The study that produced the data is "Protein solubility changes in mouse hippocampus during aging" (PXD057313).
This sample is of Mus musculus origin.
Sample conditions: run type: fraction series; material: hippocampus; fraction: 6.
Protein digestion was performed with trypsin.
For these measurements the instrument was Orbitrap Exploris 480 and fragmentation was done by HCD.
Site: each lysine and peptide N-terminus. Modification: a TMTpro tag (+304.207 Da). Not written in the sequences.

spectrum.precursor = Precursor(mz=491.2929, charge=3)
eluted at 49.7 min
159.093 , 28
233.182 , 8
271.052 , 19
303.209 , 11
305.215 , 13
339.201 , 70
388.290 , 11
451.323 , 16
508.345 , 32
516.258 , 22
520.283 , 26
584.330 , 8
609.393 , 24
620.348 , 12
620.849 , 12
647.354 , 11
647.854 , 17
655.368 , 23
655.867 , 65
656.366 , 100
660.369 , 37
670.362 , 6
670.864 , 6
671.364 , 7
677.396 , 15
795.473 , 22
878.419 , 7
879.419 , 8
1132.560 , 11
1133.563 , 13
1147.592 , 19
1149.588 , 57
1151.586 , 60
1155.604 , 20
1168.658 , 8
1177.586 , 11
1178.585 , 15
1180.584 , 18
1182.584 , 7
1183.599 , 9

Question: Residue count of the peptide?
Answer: 7 residues long.

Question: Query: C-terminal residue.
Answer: Lysine [K].

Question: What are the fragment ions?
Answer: 159.093 Imm-W, 305.215 whole tag, 339.201 b3^2, 451.323 y1, 508.345 y2, 609.393 y3, 660.369 b3-17, 677.396 b3, 795.473 y4

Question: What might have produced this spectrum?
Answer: RTDWTGK (confidence 95%)

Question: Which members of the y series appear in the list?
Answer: y1, y2, y3 and y4.

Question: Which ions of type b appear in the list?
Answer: b3.